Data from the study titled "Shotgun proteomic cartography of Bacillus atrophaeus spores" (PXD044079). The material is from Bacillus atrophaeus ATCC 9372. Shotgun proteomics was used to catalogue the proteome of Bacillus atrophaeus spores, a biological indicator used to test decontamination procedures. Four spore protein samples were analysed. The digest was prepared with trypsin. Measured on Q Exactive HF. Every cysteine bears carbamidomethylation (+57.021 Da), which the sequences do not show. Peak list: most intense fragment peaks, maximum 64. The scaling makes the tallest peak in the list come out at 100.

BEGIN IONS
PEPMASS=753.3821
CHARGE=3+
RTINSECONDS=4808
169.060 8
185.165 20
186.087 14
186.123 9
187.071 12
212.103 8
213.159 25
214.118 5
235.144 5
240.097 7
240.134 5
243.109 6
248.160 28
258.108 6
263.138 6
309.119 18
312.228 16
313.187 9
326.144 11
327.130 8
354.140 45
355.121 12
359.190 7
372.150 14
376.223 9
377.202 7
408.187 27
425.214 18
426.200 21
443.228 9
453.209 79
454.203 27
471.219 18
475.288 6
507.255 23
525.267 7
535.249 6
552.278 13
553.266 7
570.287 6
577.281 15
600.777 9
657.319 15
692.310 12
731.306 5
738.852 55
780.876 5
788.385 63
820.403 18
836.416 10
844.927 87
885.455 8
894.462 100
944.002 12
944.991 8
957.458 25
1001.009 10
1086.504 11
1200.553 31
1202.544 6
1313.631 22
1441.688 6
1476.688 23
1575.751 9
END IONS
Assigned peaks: 248.16 (y2), 377.20 (y3), 577.28 (y5), 692.31 (y6), 820.40 (y7), 957.46 (y8), 1086.50 (y9), 1200.55 (y10), 600.78 (y10^2), 1313.63 (y11), 657.32 (y11^2), 1476.69 (y12), 738.85 (y12^2), 1575.75 (y13), 788.39 (y13^2), 844.93 (y14^2), 894.46 (y15^2), 944.00 (y16^2), 1001.01 (y17^2), 187.07 (b2), 258.11 (b3), 372.15 (b4), 471.22 (b5), 570.29 (b6), 359.19 (y3-H2O), 836.42 (y14-NH3^2), 885.46 (y15-H2O^2), 169.06 (b2-H2O), 240.10 (b3-H2O), 354.14 (b4-H2O), 355.12 (b4-NH3), 453.21 (b5-H2O), 552.28 (b6-H2O), 553.27 (b6-NH3), 185.17 (internal VI-CO), 186.09 (internal AN), 186.12 (internal NV-CO), 213.16 (internal VI), 214.12 (internal NV), 235.14 (internal VY-CO), 243.11 (internal GAN), 263.14 (internal VY), 312.23 (internal VVI), 313.19 (internal NVV), 376.22 (internal IVY), 475.29 (internal VIVY)
Rank 1: EGANVVIVYLNEHKDAEETK
Confidence: 99%
Not ruled out: none found
PTMs: none | Elemental formula: C98H156N26O35 | Precursor error: +0.8 ppm | Explained intensity: 81% | Protein's organism: Bacillus atrophaeus | Stretches of unproven order: E1-G2, A16-E17, T19-K20